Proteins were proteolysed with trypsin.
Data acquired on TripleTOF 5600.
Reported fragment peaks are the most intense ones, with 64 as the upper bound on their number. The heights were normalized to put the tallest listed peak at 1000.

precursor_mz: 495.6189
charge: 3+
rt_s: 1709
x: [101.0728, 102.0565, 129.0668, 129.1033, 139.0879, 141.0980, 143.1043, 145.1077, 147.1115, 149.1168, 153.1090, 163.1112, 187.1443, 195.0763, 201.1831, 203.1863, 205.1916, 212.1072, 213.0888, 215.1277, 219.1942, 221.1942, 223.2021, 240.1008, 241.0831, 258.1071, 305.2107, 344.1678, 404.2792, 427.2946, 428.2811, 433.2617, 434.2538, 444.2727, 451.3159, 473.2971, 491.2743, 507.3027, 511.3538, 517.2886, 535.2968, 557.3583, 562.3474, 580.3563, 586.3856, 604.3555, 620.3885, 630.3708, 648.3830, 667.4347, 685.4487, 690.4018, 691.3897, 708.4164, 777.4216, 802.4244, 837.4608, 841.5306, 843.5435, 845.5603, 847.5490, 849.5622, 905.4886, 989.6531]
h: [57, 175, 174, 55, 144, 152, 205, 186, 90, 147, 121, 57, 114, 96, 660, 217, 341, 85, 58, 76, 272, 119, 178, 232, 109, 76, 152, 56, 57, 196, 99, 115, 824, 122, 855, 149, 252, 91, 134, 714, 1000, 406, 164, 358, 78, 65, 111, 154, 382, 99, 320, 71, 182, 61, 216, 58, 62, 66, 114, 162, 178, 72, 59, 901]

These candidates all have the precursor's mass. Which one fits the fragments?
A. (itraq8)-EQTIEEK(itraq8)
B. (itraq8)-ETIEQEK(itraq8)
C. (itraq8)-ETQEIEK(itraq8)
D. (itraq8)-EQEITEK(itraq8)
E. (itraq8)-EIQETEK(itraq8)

(itraq8)-ETIEQEK(itraq8), option B.

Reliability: 99%
Peaks accounted for: 305.2107 (cleaved tag); 434.2538 (b(1)); 451.3159 (y(1)); 507.3027 (a(2)); 517.2886 (b(2)-18); 535.2968 (b(2)); 562.3474 (y(2)-18); 580.3563 (y(2)); 620.3885 (a(3)); 630.3708 (b(3)-18); 648.3830 (b(3)); 690.4018 (y(3)-18); 691.3897 (y(3)-17); 708.4164 (y(3)); 777.4216 (b(4)); 837.4608 (y(4)); 905.4886 (b(5))